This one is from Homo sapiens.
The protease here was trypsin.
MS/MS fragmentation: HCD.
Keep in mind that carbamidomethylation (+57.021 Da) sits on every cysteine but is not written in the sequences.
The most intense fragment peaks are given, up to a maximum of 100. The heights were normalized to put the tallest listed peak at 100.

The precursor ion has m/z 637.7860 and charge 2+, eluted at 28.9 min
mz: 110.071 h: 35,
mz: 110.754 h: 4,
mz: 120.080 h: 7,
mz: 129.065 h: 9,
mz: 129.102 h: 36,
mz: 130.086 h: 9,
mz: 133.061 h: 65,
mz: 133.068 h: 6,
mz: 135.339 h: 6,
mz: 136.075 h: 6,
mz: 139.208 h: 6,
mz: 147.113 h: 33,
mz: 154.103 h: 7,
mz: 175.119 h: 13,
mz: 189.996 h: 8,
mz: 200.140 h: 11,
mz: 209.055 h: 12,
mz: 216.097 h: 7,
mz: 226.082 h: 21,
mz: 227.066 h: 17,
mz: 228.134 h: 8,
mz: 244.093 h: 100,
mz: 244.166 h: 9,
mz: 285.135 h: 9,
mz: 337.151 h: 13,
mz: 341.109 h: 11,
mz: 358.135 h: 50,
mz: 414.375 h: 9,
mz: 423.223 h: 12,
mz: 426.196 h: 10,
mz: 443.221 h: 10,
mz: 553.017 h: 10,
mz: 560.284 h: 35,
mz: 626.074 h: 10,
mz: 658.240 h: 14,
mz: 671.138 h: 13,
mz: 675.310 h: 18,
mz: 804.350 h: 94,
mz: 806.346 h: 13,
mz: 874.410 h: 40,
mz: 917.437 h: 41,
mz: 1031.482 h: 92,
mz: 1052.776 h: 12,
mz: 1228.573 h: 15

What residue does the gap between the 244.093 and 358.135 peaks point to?
Observed difference: 114.042. Matching residue: asparagine (N). Residue mass: 114.043.

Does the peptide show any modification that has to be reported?
The answer is no.

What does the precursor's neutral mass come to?
1273.557 Da; that is (m/z − 1.00728) times 2.

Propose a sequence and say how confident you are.
DQNIEDHFEK
Probability: 0.99

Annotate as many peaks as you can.
147.11 y1, 423.22 y3, 560.28 y4, 675.31 y5, 804.35 y6, 917.44 y7, 1031.48 y8, 244.09 b2, 358.14 b3, 129.10 y1-H2O, 130.09 y1-NH3, 226.08 b2-H2O, 227.07 b2-NH3, 341.11 b3-NH3, 216.10 a2, 200.14 int NI-CO, 228.13 int NI, 285.14 int HF, 110.07 imm. H, 120.08 imm. F

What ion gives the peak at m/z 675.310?
The ion observed at m/z 675.310 is y5. It represents the last 5 residues (DHFEK), charge 1+.

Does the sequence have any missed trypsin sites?
None were missed.

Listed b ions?
b2 and b3.

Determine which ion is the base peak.
The signal at m/z 244.093 is annotated b2: the first 2 residues (DQ), charge 1+.